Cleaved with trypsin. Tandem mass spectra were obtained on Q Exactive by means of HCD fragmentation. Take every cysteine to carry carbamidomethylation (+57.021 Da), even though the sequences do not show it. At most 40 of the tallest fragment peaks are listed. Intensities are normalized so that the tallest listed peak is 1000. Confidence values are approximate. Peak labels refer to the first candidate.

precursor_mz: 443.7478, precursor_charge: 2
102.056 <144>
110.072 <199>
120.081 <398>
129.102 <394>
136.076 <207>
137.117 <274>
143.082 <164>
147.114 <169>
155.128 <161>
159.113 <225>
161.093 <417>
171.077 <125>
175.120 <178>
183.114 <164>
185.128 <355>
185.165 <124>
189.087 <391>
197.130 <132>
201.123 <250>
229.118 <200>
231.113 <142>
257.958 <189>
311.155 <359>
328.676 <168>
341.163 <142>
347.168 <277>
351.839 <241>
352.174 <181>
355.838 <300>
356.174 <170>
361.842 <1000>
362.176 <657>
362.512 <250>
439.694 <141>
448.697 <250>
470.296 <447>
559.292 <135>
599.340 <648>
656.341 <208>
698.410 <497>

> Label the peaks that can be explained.
y_1 +R(+10.01) = 185.128 | y_4 +TAL = 470.296 | y_5 +E = 599.340 | y_6 +V = 698.410 | b_2 +TS = 189.087 | b_2-H2O = 171.077 | a_2 = 161.093 | immonium E = 102.056

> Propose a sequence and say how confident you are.
  TSVETALR(+10.01)	high

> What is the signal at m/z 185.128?
m/z 185.128 is labelled y_1, which refers to the last residue (R), charge 1+.

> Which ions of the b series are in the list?
b2.

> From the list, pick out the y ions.
y1, y4, y5 and y6.